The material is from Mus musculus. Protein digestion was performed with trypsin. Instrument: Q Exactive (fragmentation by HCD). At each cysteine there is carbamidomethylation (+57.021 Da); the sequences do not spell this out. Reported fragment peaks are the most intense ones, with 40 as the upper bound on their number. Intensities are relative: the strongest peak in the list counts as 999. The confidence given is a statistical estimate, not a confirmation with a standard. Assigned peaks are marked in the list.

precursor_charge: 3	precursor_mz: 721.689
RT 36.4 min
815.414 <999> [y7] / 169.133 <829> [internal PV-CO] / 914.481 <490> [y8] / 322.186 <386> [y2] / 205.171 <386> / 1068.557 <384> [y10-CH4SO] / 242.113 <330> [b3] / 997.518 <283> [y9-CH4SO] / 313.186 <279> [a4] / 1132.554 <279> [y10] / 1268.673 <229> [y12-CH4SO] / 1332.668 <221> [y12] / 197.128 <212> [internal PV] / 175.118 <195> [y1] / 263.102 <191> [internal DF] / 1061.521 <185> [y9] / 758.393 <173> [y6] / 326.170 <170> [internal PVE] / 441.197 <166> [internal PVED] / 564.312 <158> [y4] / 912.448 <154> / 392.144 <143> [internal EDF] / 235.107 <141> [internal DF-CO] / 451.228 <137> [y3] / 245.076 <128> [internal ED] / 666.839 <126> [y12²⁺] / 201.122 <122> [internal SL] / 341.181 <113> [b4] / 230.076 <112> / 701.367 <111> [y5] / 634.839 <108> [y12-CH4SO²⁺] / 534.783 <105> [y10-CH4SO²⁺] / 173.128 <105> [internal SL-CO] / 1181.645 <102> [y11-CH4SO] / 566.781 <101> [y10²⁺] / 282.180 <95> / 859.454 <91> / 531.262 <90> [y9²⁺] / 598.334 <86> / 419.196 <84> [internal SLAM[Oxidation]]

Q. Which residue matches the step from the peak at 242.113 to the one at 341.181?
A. The two peaks differ by 99.068; this matches valine (V), residue mass 99.068.

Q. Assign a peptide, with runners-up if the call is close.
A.
- SGPVEDFVSLAM[Oxidation]VGGHLEFR: near certain

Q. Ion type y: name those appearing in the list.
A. y1, y2, y3, y4, y5, y6, y7, y8, y9, y10 and y12.

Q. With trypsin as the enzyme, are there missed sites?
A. Missed cleavages: none.

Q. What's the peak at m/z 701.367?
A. For m/z 701.367, the assignment is y5: the last 5 residues (HLEFR), charge 1+.